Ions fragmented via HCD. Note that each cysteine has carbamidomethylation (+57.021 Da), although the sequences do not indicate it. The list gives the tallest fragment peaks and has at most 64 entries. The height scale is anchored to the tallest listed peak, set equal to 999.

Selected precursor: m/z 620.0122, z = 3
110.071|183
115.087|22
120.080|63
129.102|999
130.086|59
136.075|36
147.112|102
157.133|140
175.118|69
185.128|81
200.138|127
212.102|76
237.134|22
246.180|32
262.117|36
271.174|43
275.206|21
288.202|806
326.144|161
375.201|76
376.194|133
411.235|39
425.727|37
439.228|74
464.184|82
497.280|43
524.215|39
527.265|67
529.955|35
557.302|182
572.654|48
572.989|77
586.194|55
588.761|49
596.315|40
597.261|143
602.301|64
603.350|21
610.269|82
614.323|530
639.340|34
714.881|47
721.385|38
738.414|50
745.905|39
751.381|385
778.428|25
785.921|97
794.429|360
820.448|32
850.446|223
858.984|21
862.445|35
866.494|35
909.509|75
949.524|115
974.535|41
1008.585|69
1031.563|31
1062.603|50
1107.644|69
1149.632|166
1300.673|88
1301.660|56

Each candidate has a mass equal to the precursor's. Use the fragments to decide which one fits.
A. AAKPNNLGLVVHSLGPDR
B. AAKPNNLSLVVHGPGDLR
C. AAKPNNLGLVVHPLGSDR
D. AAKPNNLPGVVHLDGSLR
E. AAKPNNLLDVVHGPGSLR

It is B, AAKPNNLSLVVHGPGDLR. b and y ions that find a matching peak: 7 for A, 19 for B, 6 for C, 8 for D and 8 for E.

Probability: 99%
Explained peaks: imm. H = 110.071 | a2 = 115.087 | y1 = 175.118 | internal AK = 200.138 | internal PN = 212.102 | internal VH = 237.134 | b3 = 271.174 | y2 = 288.202 | internal PNN = 326.144 | y7²⁺ = 376.194 | internal AKPN = 411.235 | y8²⁺ = 425.727 | internal PNNL = 439.228 | y15³⁺ = 529.955 | y5 = 557.302 | y16³⁺ = 572.654 | y16³⁺ M+1 = 572.989 | b6 = 596.315 | y6 = 614.323 | internal PNNLSL = 639.340 | y14²⁺ = 745.905 | y7 = 751.381 | b8-H2O = 778.428 | b16²⁺ = 785.921 | y15²⁺ = 794.429 | y8 = 850.446 | b9 = 909.509 | y9 = 949.524 | b10 = 1008.585 | y10 = 1062.603 | b11 = 1107.644 | y11 = 1149.632